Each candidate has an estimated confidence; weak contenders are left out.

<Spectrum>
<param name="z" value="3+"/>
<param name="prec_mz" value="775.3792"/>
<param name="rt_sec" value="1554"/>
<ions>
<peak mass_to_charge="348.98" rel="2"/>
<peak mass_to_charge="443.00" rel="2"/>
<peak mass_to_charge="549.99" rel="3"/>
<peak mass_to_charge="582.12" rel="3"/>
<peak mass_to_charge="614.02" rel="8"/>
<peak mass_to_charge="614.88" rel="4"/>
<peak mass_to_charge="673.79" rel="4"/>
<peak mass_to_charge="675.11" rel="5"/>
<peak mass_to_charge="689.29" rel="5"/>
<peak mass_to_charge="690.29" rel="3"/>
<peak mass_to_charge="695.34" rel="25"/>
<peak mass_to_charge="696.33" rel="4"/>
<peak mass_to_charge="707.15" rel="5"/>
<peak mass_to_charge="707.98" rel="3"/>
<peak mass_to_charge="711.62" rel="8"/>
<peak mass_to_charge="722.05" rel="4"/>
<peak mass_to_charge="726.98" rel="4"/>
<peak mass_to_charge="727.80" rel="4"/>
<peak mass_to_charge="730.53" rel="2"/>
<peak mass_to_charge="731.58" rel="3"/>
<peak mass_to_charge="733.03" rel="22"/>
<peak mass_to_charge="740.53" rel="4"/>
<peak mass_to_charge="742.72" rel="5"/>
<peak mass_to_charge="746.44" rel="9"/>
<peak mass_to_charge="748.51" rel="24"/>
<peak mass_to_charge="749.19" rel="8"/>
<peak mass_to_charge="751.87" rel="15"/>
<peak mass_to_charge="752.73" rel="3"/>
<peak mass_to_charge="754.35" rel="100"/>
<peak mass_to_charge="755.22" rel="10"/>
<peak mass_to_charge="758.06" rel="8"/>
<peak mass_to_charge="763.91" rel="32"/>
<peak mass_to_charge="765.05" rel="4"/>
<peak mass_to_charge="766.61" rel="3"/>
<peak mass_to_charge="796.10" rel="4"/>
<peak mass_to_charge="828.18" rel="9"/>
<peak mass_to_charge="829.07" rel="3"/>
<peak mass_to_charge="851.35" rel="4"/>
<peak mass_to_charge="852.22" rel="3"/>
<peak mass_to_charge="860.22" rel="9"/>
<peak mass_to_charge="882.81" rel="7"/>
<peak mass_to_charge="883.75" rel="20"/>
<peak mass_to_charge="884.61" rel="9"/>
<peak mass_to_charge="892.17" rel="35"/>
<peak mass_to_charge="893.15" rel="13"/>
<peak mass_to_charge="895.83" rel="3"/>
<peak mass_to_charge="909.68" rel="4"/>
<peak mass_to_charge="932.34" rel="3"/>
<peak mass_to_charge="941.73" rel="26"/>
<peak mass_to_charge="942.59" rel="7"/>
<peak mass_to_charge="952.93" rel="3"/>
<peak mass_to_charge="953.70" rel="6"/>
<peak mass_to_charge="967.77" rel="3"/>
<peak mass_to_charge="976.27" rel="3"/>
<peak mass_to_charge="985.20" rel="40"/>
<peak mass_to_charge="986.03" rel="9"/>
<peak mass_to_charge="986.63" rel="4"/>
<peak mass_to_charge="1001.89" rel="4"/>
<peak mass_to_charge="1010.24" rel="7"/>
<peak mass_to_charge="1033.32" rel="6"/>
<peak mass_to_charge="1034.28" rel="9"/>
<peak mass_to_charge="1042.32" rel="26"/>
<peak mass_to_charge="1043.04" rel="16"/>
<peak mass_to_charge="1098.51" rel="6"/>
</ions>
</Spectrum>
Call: AGINSVQELADKSEADM(+15.99)M(+15.99)KVR
Conf.: 0.99
Other contenders: none
Chemical formula: C94H162N28O36S2
Cleavages seen: 8 of 20
Species: Staphylococcus aureus
Measured neutral mass: 2323.116 Da
Peak identities:
- y13-H2O 2+, 754.35
- y17 2+, 985.20
- y15 2+, 892.17
- y18 2+, 1042.32
- y16 2+, 941.73
- y18 3+, 695.34
- b15-H2O 2+, 748.51
- y19 3+, 733.03
- y20 3+, 751.87
- y14 2+, 828.18
- y10 2+ or b12 2+, 614.02
- b14 2+, 722.05

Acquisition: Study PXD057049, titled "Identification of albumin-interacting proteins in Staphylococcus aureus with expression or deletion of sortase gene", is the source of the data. The analysed material came from Staphylococcus aureus. Sample conditions: genotype: wild type; treatment: albumin bait; extract: albumin pull-down. Protein digestion was performed with trypsin. Instrument used: LTQ Orbitrap Elite. Fragmentation used: CID. Low-resolution MS/MS; allow 0.5 m/z on fragment masses.